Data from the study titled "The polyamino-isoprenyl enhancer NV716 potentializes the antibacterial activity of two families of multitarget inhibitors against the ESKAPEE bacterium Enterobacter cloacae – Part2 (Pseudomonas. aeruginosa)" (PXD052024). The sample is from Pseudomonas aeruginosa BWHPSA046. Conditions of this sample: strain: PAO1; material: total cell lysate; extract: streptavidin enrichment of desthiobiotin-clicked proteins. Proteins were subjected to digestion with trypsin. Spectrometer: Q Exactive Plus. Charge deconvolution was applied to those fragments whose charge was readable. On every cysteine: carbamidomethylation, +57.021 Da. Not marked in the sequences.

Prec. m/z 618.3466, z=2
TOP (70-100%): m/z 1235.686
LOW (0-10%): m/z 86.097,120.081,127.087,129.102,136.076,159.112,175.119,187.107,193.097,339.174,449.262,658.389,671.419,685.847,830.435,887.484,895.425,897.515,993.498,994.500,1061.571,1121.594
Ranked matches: {"(pyro)-QARPEGILAAAR": "highly likely, 90%"}
Intensity explained: 80%
Bonds covered: 3 of 11
Protein: Cytochrome oxidase subunit I profile domain-containing protein (fixN_1, A0A9P1R682)
Residues: 241-252
Organism: Pseudomonas aeruginosa
Observed mass: 1234.679 Da
Peak identities: 86.097 (L/I immonium), 175.119 (y1), 339.174 (b3), 449.262 (y9(2+)), 671.419 (y7), 897.515 (y9), 1061.571 (b11), 1235.686 (p)